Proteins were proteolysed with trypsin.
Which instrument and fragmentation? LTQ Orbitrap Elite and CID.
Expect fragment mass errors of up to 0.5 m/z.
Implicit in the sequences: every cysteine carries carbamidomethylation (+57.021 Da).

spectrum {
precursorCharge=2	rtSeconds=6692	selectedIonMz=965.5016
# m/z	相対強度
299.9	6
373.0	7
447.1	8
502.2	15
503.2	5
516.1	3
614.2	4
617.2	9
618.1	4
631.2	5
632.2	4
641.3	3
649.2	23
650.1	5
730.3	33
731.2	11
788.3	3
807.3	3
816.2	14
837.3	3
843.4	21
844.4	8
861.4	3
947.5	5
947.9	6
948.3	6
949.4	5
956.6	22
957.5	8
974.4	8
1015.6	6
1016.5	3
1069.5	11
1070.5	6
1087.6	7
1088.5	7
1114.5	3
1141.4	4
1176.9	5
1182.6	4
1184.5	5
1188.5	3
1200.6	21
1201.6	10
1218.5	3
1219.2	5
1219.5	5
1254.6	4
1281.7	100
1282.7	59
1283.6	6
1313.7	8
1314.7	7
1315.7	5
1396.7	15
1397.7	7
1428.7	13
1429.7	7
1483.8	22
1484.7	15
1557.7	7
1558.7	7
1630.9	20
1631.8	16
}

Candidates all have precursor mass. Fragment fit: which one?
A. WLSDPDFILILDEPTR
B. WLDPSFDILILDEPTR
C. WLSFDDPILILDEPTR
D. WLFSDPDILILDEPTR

Answer: D
Counting the matched b and y ions gives 17 for A, 18 for B, 21 for C and 24 for D.

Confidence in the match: 99%
Labelled peaks: y_3 (373.0) | b_3 (447.1) | y_4 (502.2) | y_4 iso1 (503.2) | b_4-H2O (516.1) | y_5 (617.2) | y_5 iso1 (618.1) | b_5-H2O (631.2) | y_11^2+ (641.3) | b_5 (649.2) | b_5 iso1 (650.1) | y_6 (730.3) | y_6 iso1 (731.2) | y_14^2+ (816.2) | y_7 (843.4) | y_7 iso1 (844.4) | b_7 (861.4) | b_8 (974.4) | y_9 (1069.5) | b_9 (1087.6) | b_10-H2O (1182.6) | y_10 (1184.5) | b_10 (1200.6) | b_10 iso1 (1201.6) | y_11 (1281.7) | y_11 iso1 (1282.7) | b_11 (1313.7) | b_11 iso1 (1314.7) | y_12 (1396.7) | y_12 iso1 (1397.7) | b_12 (1428.7) | b_12 iso1 (1429.7) | y_13 (1483.8) | y_13 iso1 (1484.7) | b_13 (1557.7) | b_13 iso1 (1558.7) | y_14 (1630.9) | y_14 iso1 (1631.8)